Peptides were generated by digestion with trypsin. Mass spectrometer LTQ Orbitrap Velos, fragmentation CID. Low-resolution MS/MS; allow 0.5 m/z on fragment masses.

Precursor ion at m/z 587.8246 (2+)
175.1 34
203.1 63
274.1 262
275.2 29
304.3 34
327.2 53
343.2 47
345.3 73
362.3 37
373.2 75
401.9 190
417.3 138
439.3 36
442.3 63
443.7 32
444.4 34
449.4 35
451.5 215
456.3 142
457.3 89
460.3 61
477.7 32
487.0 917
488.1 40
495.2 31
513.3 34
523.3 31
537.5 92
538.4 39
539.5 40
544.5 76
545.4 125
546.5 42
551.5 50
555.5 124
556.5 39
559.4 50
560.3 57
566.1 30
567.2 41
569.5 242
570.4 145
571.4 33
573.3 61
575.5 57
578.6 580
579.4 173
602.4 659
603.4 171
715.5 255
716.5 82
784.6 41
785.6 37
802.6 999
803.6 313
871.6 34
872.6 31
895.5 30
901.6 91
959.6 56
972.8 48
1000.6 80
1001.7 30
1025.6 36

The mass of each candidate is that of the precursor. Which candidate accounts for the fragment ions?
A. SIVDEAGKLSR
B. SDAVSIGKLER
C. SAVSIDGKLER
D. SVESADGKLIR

B fits best.

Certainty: 0.99
Assigned peaks: 802.6: y(7); 487.0: y(9) 2+; 602.4: y(5); 578.6: precursor-H2O 2+; 803.6: y(7) isotope; 274.1: b(3); 715.5: y(6); 451.5: y(8) 2+; 401.9: y(7) 2+; 603.4: y(5) isotope; 417.3: y(3); 545.4: y(4); 901.6: y(8); 716.5: y(6) isotope; 1000.6: b(10); 373.2: b(4); 345.3: a(4); 203.1: b(2); 573.3: b(6); 460.3: b(5); 546.5: y(4) isotope; 784.6: y(7)-H2O; 304.3: y(2); 871.6: b(9); 1001.7: b(10) isotope